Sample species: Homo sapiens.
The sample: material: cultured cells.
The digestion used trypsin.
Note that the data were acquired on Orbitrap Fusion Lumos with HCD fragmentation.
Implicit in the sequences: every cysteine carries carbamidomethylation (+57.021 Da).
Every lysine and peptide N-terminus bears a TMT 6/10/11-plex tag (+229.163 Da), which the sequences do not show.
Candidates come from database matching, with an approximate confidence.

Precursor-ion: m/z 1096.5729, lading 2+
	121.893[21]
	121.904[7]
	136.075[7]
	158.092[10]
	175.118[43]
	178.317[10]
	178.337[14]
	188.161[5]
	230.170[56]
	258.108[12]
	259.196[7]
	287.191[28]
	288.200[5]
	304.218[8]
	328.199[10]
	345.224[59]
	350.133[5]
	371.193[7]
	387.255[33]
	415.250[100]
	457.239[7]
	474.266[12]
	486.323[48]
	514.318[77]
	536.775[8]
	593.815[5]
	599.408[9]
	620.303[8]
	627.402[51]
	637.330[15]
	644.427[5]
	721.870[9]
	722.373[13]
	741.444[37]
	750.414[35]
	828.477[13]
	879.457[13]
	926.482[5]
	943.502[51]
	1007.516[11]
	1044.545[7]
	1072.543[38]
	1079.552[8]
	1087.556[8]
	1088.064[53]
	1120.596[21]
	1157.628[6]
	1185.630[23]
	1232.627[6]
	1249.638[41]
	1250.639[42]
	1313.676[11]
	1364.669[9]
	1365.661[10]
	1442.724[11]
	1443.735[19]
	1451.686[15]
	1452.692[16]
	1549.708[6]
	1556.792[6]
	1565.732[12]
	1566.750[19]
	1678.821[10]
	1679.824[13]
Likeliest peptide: GQVLNSDELQELYEGLR [almost certain, 99%]
Modified residues: only the fixed ones; Molecular formula: C92[13C]4H155N24[15N]O33; Monoisotopic mass: 2191.1324 Da; Precursor error: -0.5 ppm; Intensity explained: 87%; Bonds covered: 16 of 16; Neutral mass: 2191.131 Da
Annotated peaks:
	121.893[21] = unassigned
	121.904[7] = unassigned
	136.075[7] = Y immonium
	158.092[10] = y1-NH3
	175.118[43] = y1
	178.317[10] = unassigned
	178.337[14] = unassigned
	188.161[5] = unassigned
	230.170[56] = tag ion
	258.108[12] = int. QE
	259.196[7] = a1
	287.191[28] = b1
	288.200[5] = y2
	304.218[8] = unassigned
	328.199[10] = y3-NH3
	345.224[59] = y3
	350.133[5] = int. YEG
	371.193[7] = int. ELQ
	387.255[33] = a2
	415.250[100] = b2
	457.239[7] = y4-NH3
	474.266[12] = y4
	486.323[48] = a3
	514.318[77] = b3
	536.775[8] = unassigned
	593.815[5] = unassigned
	599.408[9] = a4
	620.303[8] = y5-NH3
	627.402[51] = b4
	637.330[15] = y5
	644.427[5] = unassigned
	721.870[9] = unassigned
	722.373[13] = unassigned
	741.444[37] = b5
	750.414[35] = y6
	828.477[13] = b6
	879.457[13] = y7
	926.482[5] = b7-NH3
	943.502[51] = b7
	1007.516[11] = y8
	1044.545[7] = a8
	1072.543[38] = b8
	1079.552[8] = unassigned
	1087.556[8] = p-H2O^2+
	1088.064[53] = p-NH3^2+
	1120.596[21] = y9
	1157.628[6] = a9
	1185.630[23] = b9
	1232.627[6] = unassigned
	1249.638[41] = y10
	1250.639[42] = y10 isotope
	1313.676[11] = b10
	1364.669[9] = y11
	1365.661[10] = y11 isotope
	1442.724[11] = b11
	1443.735[19] = unassigned
	1451.686[15] = y12
	1452.692[16] = y12 isotope
	1549.708[6] = unassigned
	1556.792[6] = unassigned
	1565.732[12] = y13
	1566.750[19] = unassigned
	1678.821[10] = y14
	1679.824[13] = y14 isotope